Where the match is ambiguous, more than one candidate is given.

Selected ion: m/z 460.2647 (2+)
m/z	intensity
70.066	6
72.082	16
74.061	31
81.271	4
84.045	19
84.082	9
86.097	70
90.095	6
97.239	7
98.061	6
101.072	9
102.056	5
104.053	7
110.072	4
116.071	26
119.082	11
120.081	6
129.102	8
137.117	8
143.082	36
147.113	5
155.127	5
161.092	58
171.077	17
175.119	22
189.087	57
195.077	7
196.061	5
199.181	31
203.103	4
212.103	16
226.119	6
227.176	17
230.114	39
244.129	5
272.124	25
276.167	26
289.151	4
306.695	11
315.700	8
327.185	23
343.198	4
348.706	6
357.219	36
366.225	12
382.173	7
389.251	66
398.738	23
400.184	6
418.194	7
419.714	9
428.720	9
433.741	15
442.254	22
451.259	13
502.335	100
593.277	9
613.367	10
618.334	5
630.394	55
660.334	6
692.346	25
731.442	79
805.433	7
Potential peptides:
#1 STTQILTR 0.99
Precursor error: +1.5 ppm
Explained intensity: 70%
Backbone bonds with an ion: 6 of 7
From protein: Xaa-Pro aminopeptidase ApepP (ApepP, Q9VJG0)
Position in protein: 4-11
Protein's organism: Drosophila melanogaster
Measured neutral mass: 918.515 Da
Order not shown by the fragments: S1-T2
Interpreted peaks:
70.066	6	unassigned
72.082	16	unassigned
74.061	31	immonium T
81.271	4	unassigned
84.045	19	immonium Q-NH3
84.082	9	unassigned
86.097	70	immonium L/I
90.095	6	unassigned
97.239	7	unassigned
98.061	6	unassigned
101.072	9	immonium Q
102.056	5	unassigned
104.053	7	unassigned
110.072	4	unassigned
116.071	26	unassigned
119.082	11	unassigned
120.081	6	unassigned
129.102	8	unassigned
137.117	8	unassigned
143.082	36	unassigned
147.113	5	unassigned
155.127	5	unassigned
161.092	58	a2
171.077	17	b2-H2O
175.119	22	y1
189.087	57	b2
195.077	7	unassigned
196.061	5	unassigned
199.181	31	internal-IL-CO
203.103	4	internal-TT
212.103	16	internal-TQ-H2O
226.119	6	unassigned
227.176	17	internal-IL
230.114	39	internal-TQ
244.129	5	unassigned
272.124	25	b3-H2O
276.167	26	y2
289.151	4	unassigned
306.695	11	y5-H2O^2+
315.700	8	y5^2+
327.185	23	unassigned
343.198	4	internal-TQI
348.706	6	unassigned
357.219	36	y6-H2O^2+
366.225	12	y6^2+
382.173	7	unassigned
389.251	66	y3
398.738	23	unassigned
400.184	6	b4-H2O
418.194	7	b4
419.714	9	unassigned
428.720	9	unassigned
433.741	15	unassigned
442.254	22	unassigned
451.259	13	precursor-H2O^2+
502.335	100	y4
593.277	9	unassigned
613.367	10	y5-NH3
618.334	5	unassigned
630.394	55	y5
660.334	6	unassigned
692.346	25	unassigned
731.442	79	y6
805.433	7	unassigned

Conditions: Sample origin: Drosophila melanogaster. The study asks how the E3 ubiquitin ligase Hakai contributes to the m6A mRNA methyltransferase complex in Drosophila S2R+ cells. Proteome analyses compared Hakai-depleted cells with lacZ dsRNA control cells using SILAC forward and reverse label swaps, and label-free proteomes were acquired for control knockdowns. Enzyme: trypsin. Which instrument and fragmentation? Q Exactive Plus and HCD.